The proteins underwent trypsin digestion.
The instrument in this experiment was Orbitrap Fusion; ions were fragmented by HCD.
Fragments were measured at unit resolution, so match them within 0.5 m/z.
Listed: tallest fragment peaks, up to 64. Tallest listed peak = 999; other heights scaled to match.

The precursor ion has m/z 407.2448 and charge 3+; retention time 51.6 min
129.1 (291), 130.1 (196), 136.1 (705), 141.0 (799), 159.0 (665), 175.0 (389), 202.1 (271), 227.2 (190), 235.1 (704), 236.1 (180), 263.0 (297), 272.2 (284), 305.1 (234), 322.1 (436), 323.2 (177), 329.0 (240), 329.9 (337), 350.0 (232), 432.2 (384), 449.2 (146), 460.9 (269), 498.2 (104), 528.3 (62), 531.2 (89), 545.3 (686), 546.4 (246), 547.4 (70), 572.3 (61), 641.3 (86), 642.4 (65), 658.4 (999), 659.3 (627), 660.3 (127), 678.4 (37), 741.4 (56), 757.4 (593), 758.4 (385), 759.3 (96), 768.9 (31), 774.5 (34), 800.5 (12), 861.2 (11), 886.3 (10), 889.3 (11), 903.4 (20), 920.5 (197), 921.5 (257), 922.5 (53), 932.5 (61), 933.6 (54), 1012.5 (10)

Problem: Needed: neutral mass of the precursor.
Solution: Mass (neutral) 1218.713 Da, computed as (m/z − 1.00728) × 3.

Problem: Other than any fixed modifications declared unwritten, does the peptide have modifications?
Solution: None.

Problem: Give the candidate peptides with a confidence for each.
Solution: LWYVLLKER
Reliability: 0.99

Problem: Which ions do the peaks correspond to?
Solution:
* 136.1 = imm. Y
* 159.0 = imm. W
* 175.0 = y1
* 272.2 = a2
* 329.9 = y5^2
* 432.2 = y3
* 460.9 = y7^2
* 528.3 = y4-17
* 545.3 = y4
* 546.4 = y4 isotope
* 658.4 = y5
* 757.4 = y6
* 920.5 = y7

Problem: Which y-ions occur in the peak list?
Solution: y1, y3, y4, y5, y6 and y7.

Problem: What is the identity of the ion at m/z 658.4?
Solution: Ion y5 is the peak at m/z 658.4: the last 5 residues (LLKER), charge 1+.

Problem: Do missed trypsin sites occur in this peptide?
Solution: After K7; 1 in total.